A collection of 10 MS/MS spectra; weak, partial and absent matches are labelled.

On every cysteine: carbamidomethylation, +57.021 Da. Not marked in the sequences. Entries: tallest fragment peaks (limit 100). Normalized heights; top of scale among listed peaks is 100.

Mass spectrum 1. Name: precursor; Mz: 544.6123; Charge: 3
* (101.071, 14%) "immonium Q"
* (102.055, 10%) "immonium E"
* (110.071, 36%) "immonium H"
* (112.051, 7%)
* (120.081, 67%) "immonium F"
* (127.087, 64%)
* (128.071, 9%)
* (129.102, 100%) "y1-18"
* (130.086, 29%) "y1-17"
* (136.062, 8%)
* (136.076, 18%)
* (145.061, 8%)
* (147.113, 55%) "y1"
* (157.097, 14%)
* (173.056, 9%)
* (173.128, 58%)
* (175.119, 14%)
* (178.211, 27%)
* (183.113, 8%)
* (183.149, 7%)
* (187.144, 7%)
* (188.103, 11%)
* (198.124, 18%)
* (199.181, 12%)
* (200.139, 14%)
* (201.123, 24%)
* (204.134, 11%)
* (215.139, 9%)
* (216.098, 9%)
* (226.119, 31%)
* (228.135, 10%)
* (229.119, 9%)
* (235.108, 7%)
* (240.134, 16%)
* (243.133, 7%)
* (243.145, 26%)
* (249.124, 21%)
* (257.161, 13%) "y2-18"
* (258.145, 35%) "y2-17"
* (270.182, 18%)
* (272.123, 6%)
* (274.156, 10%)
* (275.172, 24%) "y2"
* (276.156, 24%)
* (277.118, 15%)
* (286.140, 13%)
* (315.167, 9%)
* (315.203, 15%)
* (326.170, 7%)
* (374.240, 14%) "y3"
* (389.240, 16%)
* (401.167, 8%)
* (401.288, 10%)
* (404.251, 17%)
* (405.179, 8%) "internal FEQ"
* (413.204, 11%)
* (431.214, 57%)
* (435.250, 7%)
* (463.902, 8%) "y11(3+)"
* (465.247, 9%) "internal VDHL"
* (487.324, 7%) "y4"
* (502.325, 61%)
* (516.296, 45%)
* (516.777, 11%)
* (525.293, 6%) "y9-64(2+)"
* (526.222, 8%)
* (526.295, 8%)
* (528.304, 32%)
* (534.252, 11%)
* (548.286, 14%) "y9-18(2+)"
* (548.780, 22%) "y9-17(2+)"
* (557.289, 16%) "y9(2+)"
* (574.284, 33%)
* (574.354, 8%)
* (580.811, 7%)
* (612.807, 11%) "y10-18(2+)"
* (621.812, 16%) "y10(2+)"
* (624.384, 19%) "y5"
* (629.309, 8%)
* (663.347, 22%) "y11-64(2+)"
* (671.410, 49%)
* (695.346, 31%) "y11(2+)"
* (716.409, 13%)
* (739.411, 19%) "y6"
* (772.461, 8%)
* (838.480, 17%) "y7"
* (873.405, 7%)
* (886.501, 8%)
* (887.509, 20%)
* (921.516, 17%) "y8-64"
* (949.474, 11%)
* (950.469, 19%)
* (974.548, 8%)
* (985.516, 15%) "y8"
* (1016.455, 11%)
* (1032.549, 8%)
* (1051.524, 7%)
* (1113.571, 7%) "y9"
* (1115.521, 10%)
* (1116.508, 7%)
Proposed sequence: (ac)-AKFEQM(ox)VDHLVQK at M+1 0.99

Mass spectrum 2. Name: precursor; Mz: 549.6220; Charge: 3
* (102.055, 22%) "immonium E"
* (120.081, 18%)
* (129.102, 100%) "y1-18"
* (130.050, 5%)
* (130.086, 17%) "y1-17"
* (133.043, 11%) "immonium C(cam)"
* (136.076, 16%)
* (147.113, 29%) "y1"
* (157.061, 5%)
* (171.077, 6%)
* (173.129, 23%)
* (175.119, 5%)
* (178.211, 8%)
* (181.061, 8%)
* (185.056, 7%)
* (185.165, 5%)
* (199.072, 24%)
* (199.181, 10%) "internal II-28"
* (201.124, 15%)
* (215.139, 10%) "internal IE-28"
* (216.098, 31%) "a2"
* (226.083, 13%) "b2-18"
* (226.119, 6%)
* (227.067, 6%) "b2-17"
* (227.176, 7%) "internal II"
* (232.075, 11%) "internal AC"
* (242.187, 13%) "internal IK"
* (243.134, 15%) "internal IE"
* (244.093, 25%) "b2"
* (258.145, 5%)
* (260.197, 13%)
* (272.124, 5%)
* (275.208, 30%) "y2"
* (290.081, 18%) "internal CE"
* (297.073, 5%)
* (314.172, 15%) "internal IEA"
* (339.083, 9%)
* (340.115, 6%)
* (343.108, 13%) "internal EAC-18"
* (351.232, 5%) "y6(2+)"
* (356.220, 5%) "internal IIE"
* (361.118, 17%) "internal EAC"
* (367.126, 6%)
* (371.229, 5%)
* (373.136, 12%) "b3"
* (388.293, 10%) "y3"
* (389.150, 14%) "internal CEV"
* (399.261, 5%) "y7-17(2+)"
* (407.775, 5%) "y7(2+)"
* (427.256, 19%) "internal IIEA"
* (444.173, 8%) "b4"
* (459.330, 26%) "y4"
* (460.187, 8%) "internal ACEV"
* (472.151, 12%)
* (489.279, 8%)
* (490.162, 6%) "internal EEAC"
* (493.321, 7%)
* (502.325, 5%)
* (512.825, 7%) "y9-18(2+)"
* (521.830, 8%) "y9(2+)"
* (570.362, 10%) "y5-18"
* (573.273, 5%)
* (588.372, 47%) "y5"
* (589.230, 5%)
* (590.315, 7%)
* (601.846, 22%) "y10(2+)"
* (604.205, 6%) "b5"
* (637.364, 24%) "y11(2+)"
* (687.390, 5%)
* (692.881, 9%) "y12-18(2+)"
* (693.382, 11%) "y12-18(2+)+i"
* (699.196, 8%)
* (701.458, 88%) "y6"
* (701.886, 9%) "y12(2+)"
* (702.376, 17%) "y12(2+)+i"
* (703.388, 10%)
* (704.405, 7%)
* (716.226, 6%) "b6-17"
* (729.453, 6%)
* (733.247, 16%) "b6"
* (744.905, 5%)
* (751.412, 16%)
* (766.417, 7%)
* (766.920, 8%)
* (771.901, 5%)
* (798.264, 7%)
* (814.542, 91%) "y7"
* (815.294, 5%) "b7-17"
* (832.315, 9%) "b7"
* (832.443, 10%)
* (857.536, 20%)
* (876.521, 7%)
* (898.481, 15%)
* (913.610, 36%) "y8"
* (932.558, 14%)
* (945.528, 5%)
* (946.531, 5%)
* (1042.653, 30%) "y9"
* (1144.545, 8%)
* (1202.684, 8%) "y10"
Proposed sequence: NEEACEVIIEAIKK at M+1 0.99

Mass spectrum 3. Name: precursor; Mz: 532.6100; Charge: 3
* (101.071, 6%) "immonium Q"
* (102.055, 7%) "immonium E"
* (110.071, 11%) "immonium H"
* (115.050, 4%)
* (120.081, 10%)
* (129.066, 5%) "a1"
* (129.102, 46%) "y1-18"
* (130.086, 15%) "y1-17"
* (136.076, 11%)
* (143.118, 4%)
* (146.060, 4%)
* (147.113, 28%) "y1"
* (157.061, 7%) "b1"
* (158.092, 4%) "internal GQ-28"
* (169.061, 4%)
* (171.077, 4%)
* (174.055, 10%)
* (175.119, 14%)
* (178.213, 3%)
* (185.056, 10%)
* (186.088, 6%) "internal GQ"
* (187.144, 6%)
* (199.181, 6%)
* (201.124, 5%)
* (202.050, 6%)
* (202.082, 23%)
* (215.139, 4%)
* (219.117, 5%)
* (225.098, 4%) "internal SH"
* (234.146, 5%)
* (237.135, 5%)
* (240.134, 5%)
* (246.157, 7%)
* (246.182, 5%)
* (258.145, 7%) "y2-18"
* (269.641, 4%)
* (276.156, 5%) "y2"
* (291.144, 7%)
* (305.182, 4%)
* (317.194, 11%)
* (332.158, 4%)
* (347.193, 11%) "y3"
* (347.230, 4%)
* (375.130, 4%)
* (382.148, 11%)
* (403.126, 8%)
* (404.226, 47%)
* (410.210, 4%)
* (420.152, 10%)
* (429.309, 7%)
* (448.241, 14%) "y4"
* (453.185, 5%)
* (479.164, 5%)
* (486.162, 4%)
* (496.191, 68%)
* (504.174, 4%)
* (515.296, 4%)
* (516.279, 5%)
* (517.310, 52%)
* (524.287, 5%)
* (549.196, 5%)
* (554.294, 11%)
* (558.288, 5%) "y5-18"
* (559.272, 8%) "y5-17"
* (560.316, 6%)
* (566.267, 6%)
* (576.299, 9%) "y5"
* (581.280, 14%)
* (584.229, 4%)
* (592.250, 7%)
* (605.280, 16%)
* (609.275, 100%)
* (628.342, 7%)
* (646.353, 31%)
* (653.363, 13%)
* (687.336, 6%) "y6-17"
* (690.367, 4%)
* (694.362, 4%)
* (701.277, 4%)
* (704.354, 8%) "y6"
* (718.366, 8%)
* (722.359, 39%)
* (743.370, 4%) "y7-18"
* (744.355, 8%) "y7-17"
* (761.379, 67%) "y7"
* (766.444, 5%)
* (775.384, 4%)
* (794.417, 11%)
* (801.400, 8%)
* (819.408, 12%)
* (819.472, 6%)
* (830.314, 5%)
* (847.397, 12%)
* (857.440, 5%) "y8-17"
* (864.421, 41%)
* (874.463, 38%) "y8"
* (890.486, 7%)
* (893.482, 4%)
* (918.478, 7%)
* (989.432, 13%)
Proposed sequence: (ac)-NSHN(deam)IIIGQQTAEK 0.70; alternatively (ac)-N(deam)SHNIIIGQQTAEK 0.20
The peaks do not settle the modification site.

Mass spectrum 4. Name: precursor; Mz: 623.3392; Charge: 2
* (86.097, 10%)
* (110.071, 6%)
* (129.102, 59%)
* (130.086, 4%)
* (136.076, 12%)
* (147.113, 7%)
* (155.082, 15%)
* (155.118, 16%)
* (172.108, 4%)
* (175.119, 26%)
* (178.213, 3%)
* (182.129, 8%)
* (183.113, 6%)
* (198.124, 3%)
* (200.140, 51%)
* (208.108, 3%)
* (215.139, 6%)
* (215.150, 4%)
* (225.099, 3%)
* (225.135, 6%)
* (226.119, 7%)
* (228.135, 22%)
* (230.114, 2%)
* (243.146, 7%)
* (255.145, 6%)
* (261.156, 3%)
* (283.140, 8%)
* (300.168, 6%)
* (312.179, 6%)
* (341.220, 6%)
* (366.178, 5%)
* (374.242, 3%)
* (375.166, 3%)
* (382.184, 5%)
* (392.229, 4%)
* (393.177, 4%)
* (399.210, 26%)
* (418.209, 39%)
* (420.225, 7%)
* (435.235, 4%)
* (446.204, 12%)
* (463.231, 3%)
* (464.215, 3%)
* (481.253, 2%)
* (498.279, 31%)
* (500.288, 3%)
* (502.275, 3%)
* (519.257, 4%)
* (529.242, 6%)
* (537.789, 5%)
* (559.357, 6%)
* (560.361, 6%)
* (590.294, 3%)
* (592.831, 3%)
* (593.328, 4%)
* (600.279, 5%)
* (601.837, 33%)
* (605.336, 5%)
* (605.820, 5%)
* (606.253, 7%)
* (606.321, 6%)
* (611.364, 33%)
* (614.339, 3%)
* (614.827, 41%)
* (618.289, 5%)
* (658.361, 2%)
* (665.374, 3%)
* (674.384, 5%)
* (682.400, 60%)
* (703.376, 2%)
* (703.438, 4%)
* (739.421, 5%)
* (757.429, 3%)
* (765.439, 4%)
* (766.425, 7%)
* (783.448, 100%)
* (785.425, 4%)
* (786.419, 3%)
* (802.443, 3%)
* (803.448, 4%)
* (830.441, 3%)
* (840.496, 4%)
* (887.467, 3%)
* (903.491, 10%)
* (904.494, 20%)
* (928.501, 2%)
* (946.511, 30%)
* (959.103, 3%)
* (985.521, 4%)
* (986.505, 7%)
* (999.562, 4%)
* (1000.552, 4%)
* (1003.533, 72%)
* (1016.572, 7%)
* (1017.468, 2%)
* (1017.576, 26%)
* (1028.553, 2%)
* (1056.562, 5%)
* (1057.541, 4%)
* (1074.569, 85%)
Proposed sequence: no reliable match

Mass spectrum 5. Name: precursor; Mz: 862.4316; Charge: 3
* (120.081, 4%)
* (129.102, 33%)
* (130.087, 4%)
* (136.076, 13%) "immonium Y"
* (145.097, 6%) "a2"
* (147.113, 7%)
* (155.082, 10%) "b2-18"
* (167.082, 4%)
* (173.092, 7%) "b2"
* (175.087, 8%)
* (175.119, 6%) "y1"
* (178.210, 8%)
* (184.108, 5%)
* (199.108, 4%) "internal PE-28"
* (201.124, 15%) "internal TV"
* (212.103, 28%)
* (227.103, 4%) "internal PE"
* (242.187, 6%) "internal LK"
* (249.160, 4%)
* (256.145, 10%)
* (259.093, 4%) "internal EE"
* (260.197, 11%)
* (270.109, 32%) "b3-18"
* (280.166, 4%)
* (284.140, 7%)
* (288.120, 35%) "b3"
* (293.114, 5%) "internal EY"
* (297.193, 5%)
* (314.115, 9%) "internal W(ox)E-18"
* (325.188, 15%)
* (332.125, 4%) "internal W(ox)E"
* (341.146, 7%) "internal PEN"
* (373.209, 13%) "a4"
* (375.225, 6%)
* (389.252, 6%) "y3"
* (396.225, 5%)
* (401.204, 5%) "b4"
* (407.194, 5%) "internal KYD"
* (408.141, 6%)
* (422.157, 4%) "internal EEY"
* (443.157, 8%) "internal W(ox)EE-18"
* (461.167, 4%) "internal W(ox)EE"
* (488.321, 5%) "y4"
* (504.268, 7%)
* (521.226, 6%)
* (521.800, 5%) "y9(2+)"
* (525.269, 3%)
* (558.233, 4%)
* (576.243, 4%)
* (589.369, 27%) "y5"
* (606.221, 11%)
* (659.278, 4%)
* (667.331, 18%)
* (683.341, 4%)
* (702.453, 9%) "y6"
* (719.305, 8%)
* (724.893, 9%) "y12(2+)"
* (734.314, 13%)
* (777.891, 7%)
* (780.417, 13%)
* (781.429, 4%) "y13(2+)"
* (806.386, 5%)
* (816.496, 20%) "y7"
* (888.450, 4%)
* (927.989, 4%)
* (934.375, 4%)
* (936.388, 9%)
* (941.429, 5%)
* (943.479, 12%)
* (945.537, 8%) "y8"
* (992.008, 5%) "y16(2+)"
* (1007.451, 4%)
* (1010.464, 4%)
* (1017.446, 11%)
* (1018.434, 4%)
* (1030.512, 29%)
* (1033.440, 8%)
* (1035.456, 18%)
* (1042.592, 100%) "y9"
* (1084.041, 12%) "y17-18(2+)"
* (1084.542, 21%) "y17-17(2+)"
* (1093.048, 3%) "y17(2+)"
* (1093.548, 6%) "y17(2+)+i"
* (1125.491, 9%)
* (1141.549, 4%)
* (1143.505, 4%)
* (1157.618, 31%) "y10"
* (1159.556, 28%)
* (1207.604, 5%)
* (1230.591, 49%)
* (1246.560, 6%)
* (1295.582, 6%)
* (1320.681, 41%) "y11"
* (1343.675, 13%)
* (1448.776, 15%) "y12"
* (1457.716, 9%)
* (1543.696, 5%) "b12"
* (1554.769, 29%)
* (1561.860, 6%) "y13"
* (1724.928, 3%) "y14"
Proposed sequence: ATDIW(ox)EEYLKYDPENITVLTR 0.99
Error: +1.3 ppm

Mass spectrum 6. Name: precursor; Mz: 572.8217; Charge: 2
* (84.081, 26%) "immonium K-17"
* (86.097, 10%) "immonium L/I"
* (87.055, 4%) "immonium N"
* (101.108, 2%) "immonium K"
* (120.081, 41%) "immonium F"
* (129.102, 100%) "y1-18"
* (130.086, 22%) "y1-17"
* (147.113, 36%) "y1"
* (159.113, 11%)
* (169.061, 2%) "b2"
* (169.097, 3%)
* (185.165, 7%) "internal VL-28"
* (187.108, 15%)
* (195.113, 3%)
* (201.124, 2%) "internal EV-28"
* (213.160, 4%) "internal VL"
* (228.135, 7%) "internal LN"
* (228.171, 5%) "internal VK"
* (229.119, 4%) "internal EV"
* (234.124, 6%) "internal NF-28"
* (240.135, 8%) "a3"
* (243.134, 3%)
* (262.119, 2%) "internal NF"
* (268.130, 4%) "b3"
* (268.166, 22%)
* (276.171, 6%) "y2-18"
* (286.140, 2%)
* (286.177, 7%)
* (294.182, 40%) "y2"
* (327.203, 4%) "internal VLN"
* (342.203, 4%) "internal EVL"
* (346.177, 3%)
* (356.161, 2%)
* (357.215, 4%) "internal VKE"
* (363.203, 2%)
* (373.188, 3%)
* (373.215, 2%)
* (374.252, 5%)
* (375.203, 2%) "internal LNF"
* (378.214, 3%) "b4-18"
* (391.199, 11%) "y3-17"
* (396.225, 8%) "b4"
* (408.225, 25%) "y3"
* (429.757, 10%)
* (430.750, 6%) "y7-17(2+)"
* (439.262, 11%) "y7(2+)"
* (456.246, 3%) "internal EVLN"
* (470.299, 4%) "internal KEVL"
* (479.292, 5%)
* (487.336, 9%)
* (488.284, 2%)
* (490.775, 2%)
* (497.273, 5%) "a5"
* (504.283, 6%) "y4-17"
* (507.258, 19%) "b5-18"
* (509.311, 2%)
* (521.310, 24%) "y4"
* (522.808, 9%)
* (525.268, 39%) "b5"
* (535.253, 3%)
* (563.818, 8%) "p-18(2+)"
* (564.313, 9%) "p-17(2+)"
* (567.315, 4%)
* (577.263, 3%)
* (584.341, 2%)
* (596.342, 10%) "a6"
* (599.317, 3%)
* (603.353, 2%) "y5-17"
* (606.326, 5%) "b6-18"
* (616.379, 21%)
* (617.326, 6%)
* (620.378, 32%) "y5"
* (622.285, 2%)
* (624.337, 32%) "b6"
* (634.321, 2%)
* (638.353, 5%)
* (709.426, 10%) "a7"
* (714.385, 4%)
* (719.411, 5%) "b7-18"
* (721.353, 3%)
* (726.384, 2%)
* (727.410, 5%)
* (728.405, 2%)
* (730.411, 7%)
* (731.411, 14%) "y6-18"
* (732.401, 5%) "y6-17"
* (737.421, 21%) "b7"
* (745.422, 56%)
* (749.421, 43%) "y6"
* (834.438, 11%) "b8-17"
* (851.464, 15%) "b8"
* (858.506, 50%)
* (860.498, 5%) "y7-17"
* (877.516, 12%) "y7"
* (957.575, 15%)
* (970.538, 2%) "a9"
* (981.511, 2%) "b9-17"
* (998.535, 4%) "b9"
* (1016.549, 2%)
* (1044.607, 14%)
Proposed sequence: (pyro)-EGVKEVLNFK 0.99
Error: +0.0 ppm

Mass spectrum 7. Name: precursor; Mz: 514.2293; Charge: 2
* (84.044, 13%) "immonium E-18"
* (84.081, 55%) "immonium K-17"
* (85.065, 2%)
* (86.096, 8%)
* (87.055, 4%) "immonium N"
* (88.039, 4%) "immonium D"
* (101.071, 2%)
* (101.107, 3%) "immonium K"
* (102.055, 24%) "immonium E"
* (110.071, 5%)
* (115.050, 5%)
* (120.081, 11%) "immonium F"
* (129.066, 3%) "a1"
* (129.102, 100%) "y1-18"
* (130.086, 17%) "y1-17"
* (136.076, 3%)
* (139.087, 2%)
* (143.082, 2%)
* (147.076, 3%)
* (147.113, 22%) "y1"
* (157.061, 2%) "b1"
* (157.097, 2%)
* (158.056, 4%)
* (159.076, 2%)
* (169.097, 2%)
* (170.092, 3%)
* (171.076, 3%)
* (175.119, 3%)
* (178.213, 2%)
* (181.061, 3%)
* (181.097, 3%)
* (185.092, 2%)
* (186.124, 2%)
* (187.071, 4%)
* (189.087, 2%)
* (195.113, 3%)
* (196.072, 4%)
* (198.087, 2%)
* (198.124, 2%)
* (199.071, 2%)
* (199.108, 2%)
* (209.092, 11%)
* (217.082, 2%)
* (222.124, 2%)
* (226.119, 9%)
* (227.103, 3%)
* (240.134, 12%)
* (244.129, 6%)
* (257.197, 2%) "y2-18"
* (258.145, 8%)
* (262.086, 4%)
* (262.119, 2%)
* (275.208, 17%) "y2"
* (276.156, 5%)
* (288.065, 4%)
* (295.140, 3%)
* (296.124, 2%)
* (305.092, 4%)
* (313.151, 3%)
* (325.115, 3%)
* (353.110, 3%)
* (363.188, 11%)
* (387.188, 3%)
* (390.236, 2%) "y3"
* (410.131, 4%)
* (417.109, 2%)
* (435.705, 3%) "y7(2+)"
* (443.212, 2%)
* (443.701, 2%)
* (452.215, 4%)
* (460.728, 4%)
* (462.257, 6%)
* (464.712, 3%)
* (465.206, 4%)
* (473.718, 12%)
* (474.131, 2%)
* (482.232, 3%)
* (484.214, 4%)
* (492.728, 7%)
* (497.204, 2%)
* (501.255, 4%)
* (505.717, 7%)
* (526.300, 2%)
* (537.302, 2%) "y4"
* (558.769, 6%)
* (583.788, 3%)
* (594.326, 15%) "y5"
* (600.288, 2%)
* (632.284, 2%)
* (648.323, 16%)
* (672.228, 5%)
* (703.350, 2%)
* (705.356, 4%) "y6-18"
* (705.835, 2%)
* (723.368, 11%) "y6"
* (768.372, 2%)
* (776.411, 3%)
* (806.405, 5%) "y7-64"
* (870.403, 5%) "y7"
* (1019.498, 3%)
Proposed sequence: (ac)-NM(ox)EGFDKK at M+1 0.80; alternatively (ac)-N(deam)M(ox)EGFDKK 0.10
A deamidated peptide is hard to tell from a heavier isotope of the unmodified one.

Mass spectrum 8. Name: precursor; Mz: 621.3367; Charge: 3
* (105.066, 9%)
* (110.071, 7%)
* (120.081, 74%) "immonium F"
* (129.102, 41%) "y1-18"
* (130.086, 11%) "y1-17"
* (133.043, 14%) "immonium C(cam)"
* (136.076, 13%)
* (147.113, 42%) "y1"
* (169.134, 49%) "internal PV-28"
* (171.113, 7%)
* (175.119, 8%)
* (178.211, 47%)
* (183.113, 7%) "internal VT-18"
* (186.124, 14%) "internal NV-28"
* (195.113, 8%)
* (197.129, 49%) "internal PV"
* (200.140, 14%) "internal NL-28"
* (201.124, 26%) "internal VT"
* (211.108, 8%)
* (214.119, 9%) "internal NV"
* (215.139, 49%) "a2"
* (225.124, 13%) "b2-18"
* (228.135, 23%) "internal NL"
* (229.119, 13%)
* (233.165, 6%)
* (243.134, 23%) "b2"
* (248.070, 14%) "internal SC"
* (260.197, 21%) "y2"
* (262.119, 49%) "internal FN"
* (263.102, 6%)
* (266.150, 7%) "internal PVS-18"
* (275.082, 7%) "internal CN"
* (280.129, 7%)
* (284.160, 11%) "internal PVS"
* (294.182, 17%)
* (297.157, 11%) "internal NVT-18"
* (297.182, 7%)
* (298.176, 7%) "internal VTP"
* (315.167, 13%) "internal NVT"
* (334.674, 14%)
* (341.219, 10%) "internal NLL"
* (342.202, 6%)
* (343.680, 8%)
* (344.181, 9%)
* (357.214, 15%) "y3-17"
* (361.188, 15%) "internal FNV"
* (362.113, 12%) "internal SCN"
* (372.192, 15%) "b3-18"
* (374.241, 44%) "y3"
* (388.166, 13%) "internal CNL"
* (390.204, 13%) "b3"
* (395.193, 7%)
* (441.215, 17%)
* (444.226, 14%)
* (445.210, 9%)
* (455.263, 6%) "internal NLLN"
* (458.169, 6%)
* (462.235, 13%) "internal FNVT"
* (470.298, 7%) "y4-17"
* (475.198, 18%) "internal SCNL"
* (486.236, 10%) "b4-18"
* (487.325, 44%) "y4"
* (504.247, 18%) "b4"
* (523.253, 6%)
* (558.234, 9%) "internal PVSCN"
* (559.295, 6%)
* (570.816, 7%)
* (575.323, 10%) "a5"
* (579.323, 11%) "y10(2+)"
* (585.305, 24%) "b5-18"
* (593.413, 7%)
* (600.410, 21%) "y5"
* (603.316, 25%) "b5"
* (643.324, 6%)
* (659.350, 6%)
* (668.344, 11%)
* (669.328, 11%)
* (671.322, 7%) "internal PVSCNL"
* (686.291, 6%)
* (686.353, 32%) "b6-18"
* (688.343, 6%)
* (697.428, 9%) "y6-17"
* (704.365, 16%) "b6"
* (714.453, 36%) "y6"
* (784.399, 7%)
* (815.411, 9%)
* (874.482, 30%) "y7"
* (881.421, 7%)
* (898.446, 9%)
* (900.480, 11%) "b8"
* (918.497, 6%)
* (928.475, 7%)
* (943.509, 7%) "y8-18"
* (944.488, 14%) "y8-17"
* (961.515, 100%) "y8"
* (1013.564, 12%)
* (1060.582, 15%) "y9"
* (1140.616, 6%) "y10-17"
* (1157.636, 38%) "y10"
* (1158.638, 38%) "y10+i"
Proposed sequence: ELFNVTPVSCNLLNIK at M+1 0.99

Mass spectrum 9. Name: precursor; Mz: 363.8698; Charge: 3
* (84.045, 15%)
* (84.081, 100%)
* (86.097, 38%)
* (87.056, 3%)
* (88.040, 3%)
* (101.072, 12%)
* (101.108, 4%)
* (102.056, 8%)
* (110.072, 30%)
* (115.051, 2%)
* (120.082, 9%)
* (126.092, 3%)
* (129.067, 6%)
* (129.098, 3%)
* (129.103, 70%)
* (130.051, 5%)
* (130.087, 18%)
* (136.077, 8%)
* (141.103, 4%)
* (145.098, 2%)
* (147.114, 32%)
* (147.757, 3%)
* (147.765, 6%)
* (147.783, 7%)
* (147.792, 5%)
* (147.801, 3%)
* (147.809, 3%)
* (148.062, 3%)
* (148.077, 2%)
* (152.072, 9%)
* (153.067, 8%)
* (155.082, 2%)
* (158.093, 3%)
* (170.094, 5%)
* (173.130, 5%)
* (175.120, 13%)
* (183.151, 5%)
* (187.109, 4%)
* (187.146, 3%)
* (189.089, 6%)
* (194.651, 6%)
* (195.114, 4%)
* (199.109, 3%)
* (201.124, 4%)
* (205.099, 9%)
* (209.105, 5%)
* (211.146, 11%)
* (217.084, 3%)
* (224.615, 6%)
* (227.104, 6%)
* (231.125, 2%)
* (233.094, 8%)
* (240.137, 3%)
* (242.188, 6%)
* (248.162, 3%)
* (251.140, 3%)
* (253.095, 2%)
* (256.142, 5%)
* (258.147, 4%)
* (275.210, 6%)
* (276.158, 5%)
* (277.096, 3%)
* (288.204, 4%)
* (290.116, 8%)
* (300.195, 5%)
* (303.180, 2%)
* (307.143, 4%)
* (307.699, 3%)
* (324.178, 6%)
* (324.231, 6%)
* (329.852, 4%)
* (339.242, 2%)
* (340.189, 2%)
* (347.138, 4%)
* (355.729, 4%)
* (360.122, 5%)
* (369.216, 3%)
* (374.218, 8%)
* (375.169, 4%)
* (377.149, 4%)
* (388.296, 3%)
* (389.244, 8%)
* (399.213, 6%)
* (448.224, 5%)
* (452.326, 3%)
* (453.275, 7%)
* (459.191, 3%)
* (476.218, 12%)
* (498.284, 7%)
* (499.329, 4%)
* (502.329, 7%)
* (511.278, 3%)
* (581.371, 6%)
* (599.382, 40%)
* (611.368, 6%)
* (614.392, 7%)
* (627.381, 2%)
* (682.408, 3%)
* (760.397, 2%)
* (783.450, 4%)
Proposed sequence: no confident match

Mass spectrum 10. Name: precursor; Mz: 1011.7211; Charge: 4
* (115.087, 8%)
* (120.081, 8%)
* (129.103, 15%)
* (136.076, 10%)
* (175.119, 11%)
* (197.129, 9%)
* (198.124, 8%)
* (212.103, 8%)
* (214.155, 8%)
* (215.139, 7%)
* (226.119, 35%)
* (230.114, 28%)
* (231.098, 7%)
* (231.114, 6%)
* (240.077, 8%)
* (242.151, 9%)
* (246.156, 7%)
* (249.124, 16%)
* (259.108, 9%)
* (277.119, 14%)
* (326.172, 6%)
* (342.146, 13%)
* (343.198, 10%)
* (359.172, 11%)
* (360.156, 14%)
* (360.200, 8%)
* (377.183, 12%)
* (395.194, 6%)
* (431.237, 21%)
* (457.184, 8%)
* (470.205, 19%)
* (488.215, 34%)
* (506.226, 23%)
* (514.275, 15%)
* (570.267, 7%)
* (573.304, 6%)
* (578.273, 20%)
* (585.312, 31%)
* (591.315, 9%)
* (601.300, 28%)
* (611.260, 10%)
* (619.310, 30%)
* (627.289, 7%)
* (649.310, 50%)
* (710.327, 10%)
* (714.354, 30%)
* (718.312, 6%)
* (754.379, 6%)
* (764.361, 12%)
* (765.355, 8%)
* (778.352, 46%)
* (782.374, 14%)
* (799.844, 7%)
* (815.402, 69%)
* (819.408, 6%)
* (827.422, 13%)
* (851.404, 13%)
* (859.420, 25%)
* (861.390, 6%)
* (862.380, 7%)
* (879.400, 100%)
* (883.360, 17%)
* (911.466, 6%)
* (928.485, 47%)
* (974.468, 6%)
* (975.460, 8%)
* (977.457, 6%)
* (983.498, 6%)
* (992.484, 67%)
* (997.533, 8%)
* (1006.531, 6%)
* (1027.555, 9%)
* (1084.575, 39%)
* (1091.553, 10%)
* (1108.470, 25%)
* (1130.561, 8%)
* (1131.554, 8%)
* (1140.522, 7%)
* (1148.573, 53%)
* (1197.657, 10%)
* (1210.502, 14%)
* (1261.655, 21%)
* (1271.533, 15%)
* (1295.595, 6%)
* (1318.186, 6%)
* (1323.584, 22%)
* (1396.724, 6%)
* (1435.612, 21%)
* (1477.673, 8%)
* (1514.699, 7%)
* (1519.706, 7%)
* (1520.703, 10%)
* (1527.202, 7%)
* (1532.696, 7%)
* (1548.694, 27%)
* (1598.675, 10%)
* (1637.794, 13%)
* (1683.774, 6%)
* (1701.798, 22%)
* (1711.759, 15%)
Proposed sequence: unidentified

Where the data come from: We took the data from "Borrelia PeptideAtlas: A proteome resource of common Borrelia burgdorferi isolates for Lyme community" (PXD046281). The sample originates from Borreliella burgdorferi. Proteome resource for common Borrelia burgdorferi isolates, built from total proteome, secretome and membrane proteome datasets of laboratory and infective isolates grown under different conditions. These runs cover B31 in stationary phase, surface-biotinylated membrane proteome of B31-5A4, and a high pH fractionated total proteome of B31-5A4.